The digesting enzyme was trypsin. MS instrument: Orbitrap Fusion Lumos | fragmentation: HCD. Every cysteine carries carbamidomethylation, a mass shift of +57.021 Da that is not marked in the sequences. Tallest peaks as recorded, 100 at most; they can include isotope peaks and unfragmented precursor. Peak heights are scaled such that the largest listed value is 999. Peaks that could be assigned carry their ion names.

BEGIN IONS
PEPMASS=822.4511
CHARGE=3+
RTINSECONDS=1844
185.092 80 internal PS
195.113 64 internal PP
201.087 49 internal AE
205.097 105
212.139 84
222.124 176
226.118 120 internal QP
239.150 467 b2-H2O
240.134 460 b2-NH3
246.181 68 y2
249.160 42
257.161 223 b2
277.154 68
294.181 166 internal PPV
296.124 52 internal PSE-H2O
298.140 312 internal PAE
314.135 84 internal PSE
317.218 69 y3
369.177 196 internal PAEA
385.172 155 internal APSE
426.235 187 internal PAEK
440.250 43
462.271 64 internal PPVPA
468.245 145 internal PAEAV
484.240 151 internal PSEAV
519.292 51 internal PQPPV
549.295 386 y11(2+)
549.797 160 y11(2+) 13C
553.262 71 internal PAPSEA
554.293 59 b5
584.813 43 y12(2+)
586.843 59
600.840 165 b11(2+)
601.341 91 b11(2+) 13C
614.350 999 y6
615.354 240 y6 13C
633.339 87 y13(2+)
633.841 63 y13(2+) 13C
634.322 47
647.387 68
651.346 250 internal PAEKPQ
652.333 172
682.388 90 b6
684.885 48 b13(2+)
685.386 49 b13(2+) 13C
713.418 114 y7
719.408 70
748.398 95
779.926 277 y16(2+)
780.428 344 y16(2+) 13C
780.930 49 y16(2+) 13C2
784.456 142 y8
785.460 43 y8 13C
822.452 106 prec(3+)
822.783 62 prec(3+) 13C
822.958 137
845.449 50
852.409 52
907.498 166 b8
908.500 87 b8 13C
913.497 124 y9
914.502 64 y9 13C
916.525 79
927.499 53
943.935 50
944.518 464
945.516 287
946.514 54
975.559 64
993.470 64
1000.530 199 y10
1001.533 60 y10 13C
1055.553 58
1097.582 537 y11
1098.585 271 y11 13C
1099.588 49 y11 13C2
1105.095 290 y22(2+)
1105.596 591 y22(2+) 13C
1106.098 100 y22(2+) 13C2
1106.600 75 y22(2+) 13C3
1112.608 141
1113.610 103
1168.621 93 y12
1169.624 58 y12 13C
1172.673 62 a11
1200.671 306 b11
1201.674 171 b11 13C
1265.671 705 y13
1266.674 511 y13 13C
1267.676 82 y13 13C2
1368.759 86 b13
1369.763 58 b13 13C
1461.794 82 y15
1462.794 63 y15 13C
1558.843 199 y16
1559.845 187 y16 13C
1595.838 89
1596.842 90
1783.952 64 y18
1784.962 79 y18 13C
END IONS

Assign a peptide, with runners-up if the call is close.
1. KQPAEKPQPPVPAPSEAVPAEAVK, 99%